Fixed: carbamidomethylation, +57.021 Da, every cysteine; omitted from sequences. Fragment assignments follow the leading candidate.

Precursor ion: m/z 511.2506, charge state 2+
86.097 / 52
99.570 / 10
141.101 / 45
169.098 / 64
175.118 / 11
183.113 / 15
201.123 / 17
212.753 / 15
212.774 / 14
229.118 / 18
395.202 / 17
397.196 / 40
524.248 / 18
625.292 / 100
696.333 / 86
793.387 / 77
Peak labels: {"y(1) +R": 175.118, "y(3) +YG": 395.202, "y(4) +E": 524.248, "y(5) +T": 625.292, "y(6) +A": 696.333, "y(7) +P": 793.387, "y(7)++": 397.196, "b(2) +LD": 229.118, "a(2)": 201.123, "internal-PA-CO": 141.101, "internal-PA": 169.098, "Imm-L/I": 86.097}
Top hit: LDPATEYGR
How sure: confident, 99%
Formula: C44H68N12O16 | Precursor mass error: -1.0 ppm | Explained intensity: 91% | Bonds covered: 6 of 8 | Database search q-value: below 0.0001 | Protein match: tRNA (guanine-N(7)-)-methyltransferase (trmB, A0AAD3X485)

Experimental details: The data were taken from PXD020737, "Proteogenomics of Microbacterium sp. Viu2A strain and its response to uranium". The sample was sourced from Microbacterium sp. Recorded for this sample: strain: Viu2A. enzyme=trypsin. Spectra were acquired on Q Exactive HF.